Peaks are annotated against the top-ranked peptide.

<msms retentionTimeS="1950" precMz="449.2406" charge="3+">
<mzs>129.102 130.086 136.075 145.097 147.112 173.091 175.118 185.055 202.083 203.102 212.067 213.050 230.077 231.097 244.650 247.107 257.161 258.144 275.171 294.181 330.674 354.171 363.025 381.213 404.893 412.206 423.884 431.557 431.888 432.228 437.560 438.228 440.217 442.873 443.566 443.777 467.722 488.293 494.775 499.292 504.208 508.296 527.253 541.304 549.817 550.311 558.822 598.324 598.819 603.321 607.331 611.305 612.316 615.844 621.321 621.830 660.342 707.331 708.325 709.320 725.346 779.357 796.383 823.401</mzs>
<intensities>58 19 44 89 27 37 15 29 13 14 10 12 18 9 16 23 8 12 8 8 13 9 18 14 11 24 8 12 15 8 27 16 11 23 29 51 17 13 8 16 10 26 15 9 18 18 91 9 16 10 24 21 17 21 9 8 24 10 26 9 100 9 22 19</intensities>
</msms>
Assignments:
- y1 +K, 147.112
- y2 +Q, 275.171
- y7++, 443.777
- y8++ +E, 508.296
- y9++ +T, 558.822
- y10++ +N, 615.844
- b2 +DN, 230.077
- y1-H2O, 129.102
- y1-NH3, 130.086
- y2-H2O, 257.161
- y2-NH3, 258.144
- y8-H2O++, 499.292
- y9-H2O++, 549.817
- y9-NH3++, 550.311
- y10-NH3++, 607.331
- b2-H2O, 212.067
- b2-NH3, 213.050
- a2, 202.083
- p-NH3+++, 443.566
ID: DNTELRDKVQK 99%
Modified residues: none | Elemental formula: C55H96N18O21 | Calculated monoisotopic mass: 1344.6997 Da | Explained intensity: 35% | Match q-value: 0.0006 | Protein match: Amino acid ABC transporter substrate-binding protein (WMQ36_28870, A0ABV1DH30) | Location: 261-271 | Neutral mass: 1344.700 Da

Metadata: Digestion: trypsin. Acquisition was done on Orbitrap Fusion.